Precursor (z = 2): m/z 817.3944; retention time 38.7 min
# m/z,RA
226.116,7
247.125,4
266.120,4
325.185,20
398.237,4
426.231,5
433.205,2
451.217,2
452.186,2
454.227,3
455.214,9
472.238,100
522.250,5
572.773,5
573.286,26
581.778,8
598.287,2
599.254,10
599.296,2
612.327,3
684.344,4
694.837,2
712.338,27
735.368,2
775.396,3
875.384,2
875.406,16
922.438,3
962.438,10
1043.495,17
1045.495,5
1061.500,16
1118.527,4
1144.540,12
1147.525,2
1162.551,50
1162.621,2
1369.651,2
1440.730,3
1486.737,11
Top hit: HQADFIYSVTPQVE, 0.99
PTMs: none
Chemical formula: C74H108N18O24
Mass error: -2.5 ppm
Backbone bonds with an ion: 10 of 13
Measured neutral mass: 1632.774 Da
Cleavage: one end was not made by the enzyme
Residues whose order the peaks leave open: H1-Q2, A3-D4, P11-Q12
Peak labels:
| m/z | ion |
|---|---|
| 247.125 | y2 |
| 472.238 | y4 |
| 573.286 | y5 |
| 922.438 | y8 |
| 266.120 | b2 |
| 452.186 | b4 |
| 599.254 | b5 |
| 712.338 | b6 |
| 875.406 | b7 |
| 962.438 | b8 |
| 1061.500 | b9 |
| 1162.551 | b10 |
| 581.778 | b10(2+) |
| 1486.737 | b13 |
| 454.227 | y4-18 |
| 455.214 | y4-17 |
| 1043.495 | b9-18 |
| 522.250 | b9-18(2+) |
| 1144.540 | b10-18 |
| 572.773 | b10-18(2+) |
| 1369.651 | b12-18 |
| 684.344 | a6 |
| 226.116 | PQ internal |
| 325.185 | PQV internal |
| 426.231 | VTPQ internal |
| 451.217 | YSVT internal |

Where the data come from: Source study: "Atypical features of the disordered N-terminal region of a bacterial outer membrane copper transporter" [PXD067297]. Organism of origin: Caulobacter vibrioides NA1000. Sample conditions: strain: NA1000; medium: PYE. Digested with trypsin. Data acquired on timsTOF Pro.